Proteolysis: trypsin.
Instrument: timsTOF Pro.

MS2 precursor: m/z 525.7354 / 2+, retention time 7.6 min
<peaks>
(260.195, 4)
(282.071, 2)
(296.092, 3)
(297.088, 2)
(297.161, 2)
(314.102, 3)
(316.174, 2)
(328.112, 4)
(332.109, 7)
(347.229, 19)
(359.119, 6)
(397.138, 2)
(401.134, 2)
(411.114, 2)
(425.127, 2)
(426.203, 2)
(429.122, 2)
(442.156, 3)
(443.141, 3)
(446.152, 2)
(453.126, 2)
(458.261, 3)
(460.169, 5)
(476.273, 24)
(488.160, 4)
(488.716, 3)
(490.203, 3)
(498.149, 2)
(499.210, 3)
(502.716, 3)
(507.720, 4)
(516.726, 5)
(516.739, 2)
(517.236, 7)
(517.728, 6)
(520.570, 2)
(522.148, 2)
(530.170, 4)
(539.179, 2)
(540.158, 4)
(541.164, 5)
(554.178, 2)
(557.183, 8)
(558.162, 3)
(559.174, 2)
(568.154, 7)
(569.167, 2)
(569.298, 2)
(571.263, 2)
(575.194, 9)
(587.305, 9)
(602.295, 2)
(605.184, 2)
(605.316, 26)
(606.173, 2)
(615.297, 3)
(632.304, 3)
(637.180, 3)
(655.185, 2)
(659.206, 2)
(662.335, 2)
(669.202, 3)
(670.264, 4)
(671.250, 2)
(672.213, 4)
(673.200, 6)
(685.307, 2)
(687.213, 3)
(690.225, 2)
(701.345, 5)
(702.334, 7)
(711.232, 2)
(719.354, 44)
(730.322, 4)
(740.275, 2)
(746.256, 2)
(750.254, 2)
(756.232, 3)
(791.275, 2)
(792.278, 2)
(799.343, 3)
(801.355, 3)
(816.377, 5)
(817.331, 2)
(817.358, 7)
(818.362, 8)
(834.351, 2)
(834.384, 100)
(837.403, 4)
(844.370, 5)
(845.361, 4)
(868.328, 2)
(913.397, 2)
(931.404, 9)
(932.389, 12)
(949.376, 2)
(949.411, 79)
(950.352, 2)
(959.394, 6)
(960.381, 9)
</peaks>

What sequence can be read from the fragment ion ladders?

Precursor neutral mass is 1049.456 Da (m/z 525.7354, charge state 2+).

y-ion series, C-terminus onward, starting at 19.018 (water plus a proton):
y2 260.195: +241.177 = possibly K + L/I
y3 347.229: +87.034 = S
y4 476.273: +129.044 = E
y5 605.316: +129.043 = E
y6 719.354: +114.038 = N
y7 834.384: +115.030 = D
y8 949.411: +115.027 = D
Taking the last y ion from MH+ leaves 101.05 = T

The b ions, taken from the N-terminus, build up from a proton (1.007):
b? 332.109: +331.102 = an unassigned stretch
b? 446.152: +114.043 = N
b? 575.194: +129.042 = E
b? 791.275: +216.081 = possibly D + T, or E + S
Last b ion to MH+ minus water: 241.18 = possibly K + L/I

Combined: TDDNEES[241.177]. These steps give only the mass of each gap.

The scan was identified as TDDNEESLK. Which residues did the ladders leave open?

241.177 = LK (calculated 241.179)
The peptide's calculated mass is 1049.451 Da.

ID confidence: 0.99
Labelled peaks: 834.384 (y7), 949.411 (y8), 719.354 (y6), 605.316 (y5), 476.273 (y4), 347.229 (y3), 932.389 (y8-NH3), 587.305 (y5-H2O), 575.194 (b5), 931.404 (y8-H2O), 557.183 (b5-H2O), 702.334 (y6-NH3), 332.109 (b3), 817.358 (y7-NH3), 359.119 (int. DNE), 701.345 (y6-H2O), 816.377 (y7-H2O), 516.726 (prec-H2O++), 460.169 (int. NEES), 260.195 (y2), 488.160 (int. DNEE), 687.213 (b6-NH3), 458.261 (y4-H2O), 314.102 (b3-H2O), 558.162 (b5-NH3), 446.152 (b4), 429.122 (b4-NH3), 791.275 (b7)